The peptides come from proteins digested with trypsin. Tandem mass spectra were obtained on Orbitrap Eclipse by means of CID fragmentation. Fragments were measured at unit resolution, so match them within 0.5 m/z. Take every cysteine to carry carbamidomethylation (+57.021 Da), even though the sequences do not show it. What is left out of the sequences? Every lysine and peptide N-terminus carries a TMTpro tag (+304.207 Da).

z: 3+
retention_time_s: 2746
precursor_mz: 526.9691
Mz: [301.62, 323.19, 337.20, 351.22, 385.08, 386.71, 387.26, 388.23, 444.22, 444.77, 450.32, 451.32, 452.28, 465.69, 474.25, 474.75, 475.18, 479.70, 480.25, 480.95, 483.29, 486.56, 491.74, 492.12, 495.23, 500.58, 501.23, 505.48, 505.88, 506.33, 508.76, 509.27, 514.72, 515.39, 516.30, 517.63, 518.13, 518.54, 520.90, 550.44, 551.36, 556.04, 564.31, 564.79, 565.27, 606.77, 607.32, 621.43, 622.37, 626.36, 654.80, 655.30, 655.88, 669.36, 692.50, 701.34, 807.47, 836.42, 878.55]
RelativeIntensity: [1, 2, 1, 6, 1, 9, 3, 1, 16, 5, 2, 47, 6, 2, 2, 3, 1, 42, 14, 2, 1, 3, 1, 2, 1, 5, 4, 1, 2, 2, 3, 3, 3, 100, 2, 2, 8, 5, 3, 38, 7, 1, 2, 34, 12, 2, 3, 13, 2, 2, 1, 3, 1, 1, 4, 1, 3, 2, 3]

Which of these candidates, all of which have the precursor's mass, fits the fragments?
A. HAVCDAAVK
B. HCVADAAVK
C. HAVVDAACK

Answer: B, HCVADAAVK.

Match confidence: very high, 99%
Annotation: 515.39 [b7++], 451.32 [y1+], 479.70 [b6++], 550.44 [y2+], 564.79 [b8++], 444.22 [b5++], 621.43 [y3+], 386.71 [b4++], 551.36 [y2+ iso1], 452.28 [y1+ iso1], 351.22 [b3++], 692.50 [y4+], 807.47 [y5+], 878.55 [y6+], 622.37 [y3+ iso1]